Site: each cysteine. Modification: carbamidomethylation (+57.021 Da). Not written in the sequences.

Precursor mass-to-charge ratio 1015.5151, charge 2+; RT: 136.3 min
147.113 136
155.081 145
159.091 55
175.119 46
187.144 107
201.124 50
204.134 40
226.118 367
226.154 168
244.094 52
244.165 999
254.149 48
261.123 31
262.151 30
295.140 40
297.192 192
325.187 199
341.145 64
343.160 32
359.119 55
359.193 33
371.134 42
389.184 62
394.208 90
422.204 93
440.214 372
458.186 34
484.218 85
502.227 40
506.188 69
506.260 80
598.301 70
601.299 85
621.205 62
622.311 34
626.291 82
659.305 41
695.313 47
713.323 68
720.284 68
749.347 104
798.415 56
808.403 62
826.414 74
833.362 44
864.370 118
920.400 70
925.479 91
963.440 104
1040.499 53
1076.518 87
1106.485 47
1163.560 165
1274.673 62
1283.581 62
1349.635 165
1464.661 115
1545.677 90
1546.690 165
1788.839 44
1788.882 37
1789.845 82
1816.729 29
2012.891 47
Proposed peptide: IKPGAVDWSLVDQDFDPK (99%)
Modified residues: none
Formula: C93H140N22O29
Calculated mass: 2029.0157 Da
Precursor error: -0.0 ppm
Cleavages seen: 12 of 17
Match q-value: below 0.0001
Precursor neutral mass: 2029.016 Da
Annotated peaks:
y1	147.11
immonium W	159.09
PGA internal	226.12
y2-18	226.15
y2	244.17
PGAV internal	325.19
VDQ internal	343.16
DQD internal	359.12
y3	359.19
PGAVD internal	440.21
VDQD internal	458.19
DWSL internal	502.23
DQDF internal	506.19
y4	506.26
PGAVDW internal	626.29
y6	749.35
y7	864.37
y8	963.44
y9	1076.52
y10	1163.56
y11	1349.64
y12	1464.66
y13-17	1546.69
y16	1788.84
y16+i	1789.85

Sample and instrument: The sample comes from Schistosoma mansoni. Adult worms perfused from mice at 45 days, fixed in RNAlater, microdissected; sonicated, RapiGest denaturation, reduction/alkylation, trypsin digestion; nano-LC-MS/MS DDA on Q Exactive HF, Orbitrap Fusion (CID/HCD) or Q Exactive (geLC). Sample details: material: male posterior third (back end); time: adult, 45 days after mouse infection; sex: male. Peptides were generated by digestion with trypsin.